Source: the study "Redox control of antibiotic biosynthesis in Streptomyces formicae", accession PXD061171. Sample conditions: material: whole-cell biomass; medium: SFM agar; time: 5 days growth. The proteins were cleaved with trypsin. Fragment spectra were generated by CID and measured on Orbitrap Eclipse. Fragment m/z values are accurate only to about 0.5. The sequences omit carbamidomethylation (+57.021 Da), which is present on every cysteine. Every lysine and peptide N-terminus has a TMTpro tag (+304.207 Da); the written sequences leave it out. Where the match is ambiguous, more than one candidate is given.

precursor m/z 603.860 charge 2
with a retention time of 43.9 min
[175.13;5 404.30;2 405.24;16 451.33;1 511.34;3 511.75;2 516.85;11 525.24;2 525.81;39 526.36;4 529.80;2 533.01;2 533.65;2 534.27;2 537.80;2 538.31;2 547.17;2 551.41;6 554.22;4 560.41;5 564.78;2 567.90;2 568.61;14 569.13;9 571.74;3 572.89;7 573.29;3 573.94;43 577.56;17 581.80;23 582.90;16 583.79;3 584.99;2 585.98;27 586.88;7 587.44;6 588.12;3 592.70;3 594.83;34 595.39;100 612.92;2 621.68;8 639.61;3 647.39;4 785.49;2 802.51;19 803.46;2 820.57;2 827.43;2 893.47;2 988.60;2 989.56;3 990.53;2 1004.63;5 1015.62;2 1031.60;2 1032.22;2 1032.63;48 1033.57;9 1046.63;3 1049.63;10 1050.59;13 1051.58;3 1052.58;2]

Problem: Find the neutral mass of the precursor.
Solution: The value is 1205.705 Da, the product of (m/z − 1.00728) and 2.

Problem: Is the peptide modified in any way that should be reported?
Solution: No, there is none to report.

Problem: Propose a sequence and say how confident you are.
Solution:
1) VRLETER - 0.95

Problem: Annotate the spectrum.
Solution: 175.13 is y1; 405.24 is y3; 647.39 is y5; 404.30 is b1; 560.41 is b2; 802.51 is b4; 1032.63 is b6; 516.85 is b6^2; 1015.62 is b6-NH3; 1004.63 is a6; 594.83 is prec-H2O^2; 1033.57 is b6 13C

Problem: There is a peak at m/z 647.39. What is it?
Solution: Identity of m/z 647.39: y5 - the last 5 residues (LETER), charge 1+.